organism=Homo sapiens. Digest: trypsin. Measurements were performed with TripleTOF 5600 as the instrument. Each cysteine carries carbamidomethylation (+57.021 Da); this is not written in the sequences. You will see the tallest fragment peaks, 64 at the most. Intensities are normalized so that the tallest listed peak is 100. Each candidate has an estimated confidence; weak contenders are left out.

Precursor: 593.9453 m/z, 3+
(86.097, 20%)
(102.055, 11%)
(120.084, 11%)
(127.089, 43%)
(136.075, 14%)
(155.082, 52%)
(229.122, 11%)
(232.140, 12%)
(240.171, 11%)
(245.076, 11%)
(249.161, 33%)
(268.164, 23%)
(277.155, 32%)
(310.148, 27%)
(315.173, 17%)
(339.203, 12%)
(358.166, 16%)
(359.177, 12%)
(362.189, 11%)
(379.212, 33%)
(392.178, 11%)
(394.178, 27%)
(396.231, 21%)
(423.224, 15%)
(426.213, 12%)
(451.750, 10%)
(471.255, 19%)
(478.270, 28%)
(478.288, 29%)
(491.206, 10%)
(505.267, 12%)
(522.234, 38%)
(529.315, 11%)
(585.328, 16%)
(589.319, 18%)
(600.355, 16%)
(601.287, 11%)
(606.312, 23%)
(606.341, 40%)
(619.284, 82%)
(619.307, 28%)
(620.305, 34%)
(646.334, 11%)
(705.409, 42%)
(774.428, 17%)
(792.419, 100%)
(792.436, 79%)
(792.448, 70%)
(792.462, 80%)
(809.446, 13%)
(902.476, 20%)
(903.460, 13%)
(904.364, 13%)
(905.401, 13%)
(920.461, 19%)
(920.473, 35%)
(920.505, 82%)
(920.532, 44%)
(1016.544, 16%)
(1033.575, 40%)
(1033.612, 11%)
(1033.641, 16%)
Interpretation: LYLDELEGGGNPGASCK
Estimated confidence: highly likely, 90%
Modifications: only the fixed ones | Formula: C75H118N20O28S | Calculated mass: 1778.8145 Da | Error: -0.2 ppm | Matched intensity: 20% | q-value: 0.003 | Protein match: Golgi-associated PDZ and coiled-coil motif-containing protein (GOPC, Q9HD26) | Protein positions: 393-409 | Order taken from the database: L1-Y2, L3-D4, E5-N11, G13-A14, S15-K17
Ions assigned:
394.178 → y3
522.234 → y5
619.284 → y6
310.148 → y6^2
277.155 → b2
505.267 → b4
601.287 → y6-18
358.166 → y7-18^2
249.161 → a2
86.097 → imm L/I
102.055 → imm E
136.075 → imm Y